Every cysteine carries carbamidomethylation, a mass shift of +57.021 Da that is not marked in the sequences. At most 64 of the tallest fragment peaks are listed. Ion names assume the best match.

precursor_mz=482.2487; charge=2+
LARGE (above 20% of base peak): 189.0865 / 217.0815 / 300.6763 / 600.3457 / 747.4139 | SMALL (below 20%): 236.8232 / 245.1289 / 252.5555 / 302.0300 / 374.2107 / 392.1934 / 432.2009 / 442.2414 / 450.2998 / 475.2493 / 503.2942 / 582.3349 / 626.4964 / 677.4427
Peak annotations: 503.2942 = y4 | 600.3457 = y5 +P | 300.6763 = y5^2 | 747.4139 = y6 +F | 374.2107 = y6^2 | 217.0815 = b2 +SE | 582.3349 = y5-H2O | 189.0865 = a2 | 245.1289 = FP internal
Assignment: SEFPTINR (good, 90%)
Modified residues: none; Monoisotopic mass: 962.4821 Da; Bonds covered: 3 of 7; Observed mass: 962.483 Da

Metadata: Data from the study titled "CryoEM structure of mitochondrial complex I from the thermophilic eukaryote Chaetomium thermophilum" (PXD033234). The sample was taken from Thermochaetoides thermophila. Proteins were proteolysed with trypsin. For these measurements the instrument was Orbitrap Fusion Lumos and fragmentation was done by HCD.